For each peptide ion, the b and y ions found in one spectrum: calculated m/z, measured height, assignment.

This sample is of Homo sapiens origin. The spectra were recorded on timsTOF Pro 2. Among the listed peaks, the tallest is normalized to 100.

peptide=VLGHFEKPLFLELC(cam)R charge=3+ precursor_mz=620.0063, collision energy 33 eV
342.179 82 b6^2
407.240 55 b4
448.234 100 y3
511.295 60 b9^2
524.286 62 y8^2
554.309 51 b5
577.276 54 y4
588.334 32 y9^2
683.351 68 b6
690.360 46 y5
726.389 12 y11^2
794.919 73 y12^2
811.446 83 b7
837.429 26 y6
879.972 56 y14^2
950.513 16 y7
1047.566 67 y8
1175.661 26 y9
1304.703 26 y10

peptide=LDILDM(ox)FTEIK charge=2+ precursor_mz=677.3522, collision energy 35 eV
342.202 97 b3
389.239 47 y3
490.287 77 y4
637.356 88 y5
784.391 48 y6
899.418 100 y7
1012.502 28 y8
1125.586 16 y9
1240.613 41 y10

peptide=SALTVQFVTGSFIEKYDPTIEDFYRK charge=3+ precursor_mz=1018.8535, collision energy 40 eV
584.803 100 y9^2
600.335 23 b6
992.507 44 b18^2
1054.520 60 y17^2
1105.044 24 y18^2
1228.113 13 y20^2
1292.142 48 y21^2
1574.785 12 y12

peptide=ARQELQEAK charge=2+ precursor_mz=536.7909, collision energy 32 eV
228.146 51 b2
485.247 33 b4
588.335 59 y5
598.331 26 b5
726.389 100 b6
845.436 56 y7
855.432 31 b7
926.469 24 b8

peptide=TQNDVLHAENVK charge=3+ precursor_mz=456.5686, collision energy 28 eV
455.261 16 y8^2
459.183 100 b4
489.267 60 y4
560.304 36 y5
697.363 17 y6
808.395 21 b7
810.447 67 y7

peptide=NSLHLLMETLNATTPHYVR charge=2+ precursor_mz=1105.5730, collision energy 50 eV
274.187 54 y2
452.225 100 b4
565.309 80 b5
671.362 40 y5
678.393 26 b6
772.410 13 y6
873.458 56 y7
1039.524 25 b9
1266.651 23 b11
1272.670 11 y11
1401.712 36 y12
1438.736 57 b13
1532.753 30 y13

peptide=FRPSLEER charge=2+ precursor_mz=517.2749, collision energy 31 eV
304.162 41 y2
304.177 33 b2
433.204 34 y3
488.262 34 b4
546.288 29 y4
601.346 30 b5
633.320 100 y5
730.373 80 y6
730.388 62 b6
859.431 5 b7

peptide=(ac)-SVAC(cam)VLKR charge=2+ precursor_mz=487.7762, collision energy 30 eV
303.214 18 y2
416.298 94 y3
460.186 47 b4
515.366 58 y4
675.397 74 y5
746.434 100 y6

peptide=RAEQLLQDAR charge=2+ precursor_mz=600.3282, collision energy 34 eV
246.156 100 y2
357.188 27 b3
485.247 24 b4
598.331 30 b5
602.326 33 y5
711.415 40 b6
839.473 15 b7
843.468 38 y7
954.500 64 b8
972.511 11 y8
1025.537 25 b9
1043.548 64 y9

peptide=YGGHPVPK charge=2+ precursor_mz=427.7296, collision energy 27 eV
244.166 73 y2
343.234 27 y3
415.172 30 b4
440.287 100 y4
512.225 41 b5
691.389 28 y7

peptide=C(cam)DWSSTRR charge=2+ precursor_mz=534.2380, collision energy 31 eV
276.065 28 b2
432.268 100 y3
462.144 14 b3
519.300 25 y4
606.332 83 y5
792.411 11 y6
893.357 45 b7

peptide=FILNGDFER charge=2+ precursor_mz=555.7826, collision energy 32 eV
261.160 33 b2
304.162 7 y2
451.230 48 y3
566.257 6 y4
623.278 52 y5
737.321 55 y6
850.405 100 y7
963.489 30 y8